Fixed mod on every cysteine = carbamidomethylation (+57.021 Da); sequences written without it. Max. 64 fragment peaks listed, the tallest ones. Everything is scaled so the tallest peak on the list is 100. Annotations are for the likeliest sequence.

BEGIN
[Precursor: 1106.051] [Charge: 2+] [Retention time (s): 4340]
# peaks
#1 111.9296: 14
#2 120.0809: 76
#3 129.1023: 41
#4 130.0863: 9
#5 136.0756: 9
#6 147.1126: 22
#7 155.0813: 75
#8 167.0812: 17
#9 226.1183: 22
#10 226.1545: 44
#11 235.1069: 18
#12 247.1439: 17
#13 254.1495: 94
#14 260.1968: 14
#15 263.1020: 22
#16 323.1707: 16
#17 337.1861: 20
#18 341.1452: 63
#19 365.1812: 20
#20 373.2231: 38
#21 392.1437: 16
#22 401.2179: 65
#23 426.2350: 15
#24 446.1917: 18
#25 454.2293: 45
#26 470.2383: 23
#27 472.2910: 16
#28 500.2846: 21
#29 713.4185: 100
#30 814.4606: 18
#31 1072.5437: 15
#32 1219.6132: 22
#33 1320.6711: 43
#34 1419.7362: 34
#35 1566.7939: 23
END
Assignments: y1 +K (147.1126); y2 +I (260.1968); y6 (713.4185); y7 +T (814.4606); y9 +EE (1072.5437); y10 +F (1219.6132); y11 +T (1320.6711); y12 +V (1419.7362); y13 +F (1566.7939); b2 +FD (263.1020); b3 +E (392.1437); y1-H2O (129.1023); y1-NH3 (130.0863); a2 (235.1069); int(PGV) (254.1495); int(PQD) (341.1452); int(PGVF) (401.2179); int(PQDI) (454.2293); int(PGVFV) (500.2846); imm. F (120.0809)
Best match: FDEPGVFVTFEETPQDIIK, confident, 99%
PTMs: none; Share of listed intensity explained: 68%; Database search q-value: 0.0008; Source protein: Circadian clock oscillator protein KaiC (kaiC, Q79PF4); Species: Synechococcus elongatus

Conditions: Sample species: Synechococcus elongatus PCC 7942 = FACHB-805. Sample details: strain: PCC 7942; material: isolated thylakoid membranes; genotype: wild type; medium: BG11; treatment: growth light (40 µmol photons m-2 s-1); time: 14 days. The protease here was trypsin. Spectrometer: Q Exactive.